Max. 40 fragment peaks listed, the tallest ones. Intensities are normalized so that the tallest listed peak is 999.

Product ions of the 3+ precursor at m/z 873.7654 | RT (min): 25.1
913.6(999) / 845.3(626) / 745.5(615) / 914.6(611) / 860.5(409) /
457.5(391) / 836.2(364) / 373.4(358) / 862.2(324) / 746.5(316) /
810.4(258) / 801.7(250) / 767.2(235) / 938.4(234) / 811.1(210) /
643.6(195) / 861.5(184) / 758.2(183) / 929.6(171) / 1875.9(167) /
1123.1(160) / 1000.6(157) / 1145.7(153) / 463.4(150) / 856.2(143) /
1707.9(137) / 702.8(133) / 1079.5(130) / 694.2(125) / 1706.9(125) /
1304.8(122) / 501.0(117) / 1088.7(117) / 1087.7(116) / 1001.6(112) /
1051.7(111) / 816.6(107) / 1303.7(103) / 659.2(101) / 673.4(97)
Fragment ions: 463.4 is y2 +SK(+229.16), 745.5 is y5 +PGQ, 373.4 is y5++, 816.6 is y6 +A, 913.6 is y7 +P, 457.5 is y7++, 1000.6 is y8 +S, 501.0 is y8++, 1087.7 is y9 +S, 659.2 is y11++ +TQ, 860.5 is b5, 1145.7 is b8 +PST, 1303.7 is b10 +SA, 702.8 is b11++ +T, 767.2 is b12++ +Q, 810.4 is b13++ +S, 1706.9 is b14 +S, 938.4 is b16++ +PA, 1079.5 is b19++ +PGQ, 643.6 is b10-H2O++, 758.2 is b12-H2O++, 801.7 is b13-H2O++, 845.3 is b14-H2O++, 694.2 is b11-H2O++ or y12++, 746.5 is y5 M+1, 861.5 is b5 M+1, 914.6 is y7 M+1, 1001.6 is y8 M+1, 1707.9 is b14 M+1
Sequence: (+229.16)-EEEDQPSTSATQSSPAPGQSK(+229.16) - near certain
Chemical formula: C102[13C]8H177N27[15N]2O44; Precursor mass error: +1.2 ppm; Explained intensity: 79%; Bonds covered: 10 of 20; From protein: Histone acetyltransferase p300 (EP300, Q09472); Species: Homo sapiens

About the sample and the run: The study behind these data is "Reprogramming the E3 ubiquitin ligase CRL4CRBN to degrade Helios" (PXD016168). The specimen is from Homo sapiens. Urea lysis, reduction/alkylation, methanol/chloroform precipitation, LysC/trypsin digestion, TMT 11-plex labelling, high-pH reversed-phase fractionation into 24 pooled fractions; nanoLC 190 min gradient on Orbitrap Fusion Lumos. Sample conditions: run type: fraction series; strain: Jurkat; material: cells; health: T-cell acute lymphoblastic leukemia cell line; time: 4 hours; tmt channels: vehicle (DMSO) x3, ALV1 1 µM, ALV2 1 µM; fraction: 21. Digested with trypsin. Fragment spectra were generated by CID and measured on Orbitrap Fusion Lumos. Fragment masses are of low resolution, good to about 0.5 m/z.